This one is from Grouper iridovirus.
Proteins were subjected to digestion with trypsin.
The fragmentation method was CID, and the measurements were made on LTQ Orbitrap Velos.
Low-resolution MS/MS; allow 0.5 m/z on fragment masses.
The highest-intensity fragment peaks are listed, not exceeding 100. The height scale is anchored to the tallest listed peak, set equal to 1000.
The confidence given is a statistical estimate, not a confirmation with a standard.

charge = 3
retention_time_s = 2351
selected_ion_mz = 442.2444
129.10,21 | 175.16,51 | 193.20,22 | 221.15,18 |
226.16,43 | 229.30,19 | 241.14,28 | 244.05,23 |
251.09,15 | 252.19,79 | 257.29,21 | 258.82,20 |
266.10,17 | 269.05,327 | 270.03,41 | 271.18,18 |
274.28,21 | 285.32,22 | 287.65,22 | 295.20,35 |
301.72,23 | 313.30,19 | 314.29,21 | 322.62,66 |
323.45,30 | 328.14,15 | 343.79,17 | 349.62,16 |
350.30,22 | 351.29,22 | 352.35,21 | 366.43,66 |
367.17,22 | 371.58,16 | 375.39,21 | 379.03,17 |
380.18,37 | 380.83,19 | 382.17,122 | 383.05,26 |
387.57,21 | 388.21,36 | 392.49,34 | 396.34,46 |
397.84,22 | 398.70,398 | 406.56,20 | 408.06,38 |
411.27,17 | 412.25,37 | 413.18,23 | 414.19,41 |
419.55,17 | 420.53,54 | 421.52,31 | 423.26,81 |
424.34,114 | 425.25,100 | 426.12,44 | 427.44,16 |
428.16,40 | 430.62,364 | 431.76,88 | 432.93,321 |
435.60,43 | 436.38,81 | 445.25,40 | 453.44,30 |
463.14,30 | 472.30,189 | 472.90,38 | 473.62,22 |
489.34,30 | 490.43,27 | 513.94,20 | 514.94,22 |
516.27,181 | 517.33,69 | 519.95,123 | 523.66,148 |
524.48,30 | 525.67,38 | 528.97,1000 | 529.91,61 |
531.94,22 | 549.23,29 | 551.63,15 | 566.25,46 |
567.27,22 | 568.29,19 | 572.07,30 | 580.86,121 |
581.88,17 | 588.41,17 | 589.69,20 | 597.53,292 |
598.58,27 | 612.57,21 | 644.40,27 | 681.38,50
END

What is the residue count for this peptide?
Number of residues: 12.

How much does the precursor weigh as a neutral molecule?
1323.711 Da, the result of (m/z minus 1.00728) times 3.

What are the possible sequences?
MHLAIDKAGNVR, 0.99

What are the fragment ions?
175.16 y1, 241.14 a2, 269.05 b2, 382.17 b3, 383.05 b3 isotope, 388.21 y3, 398.70 y11 3+, 436.38 precursor-H2O 3+, 445.25 y4, 472.30 y9 2+, 516.27 y5, 517.33 y5 isotope, 519.95 y10-H2O 2+, 528.97 y10 2+, 566.25 b5, 567.27 b5 isotope, 597.53 y11 2+, 644.40 y6, 681.38 b6

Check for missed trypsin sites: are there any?
The sequence shows 1: after K7.

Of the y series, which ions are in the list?
y1, y3, y4, y5, y6, y9, y10 and y11.

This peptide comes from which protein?
Fibroblast growth factor 22 (GIV78, Q5GAD8), residues 122 to 133.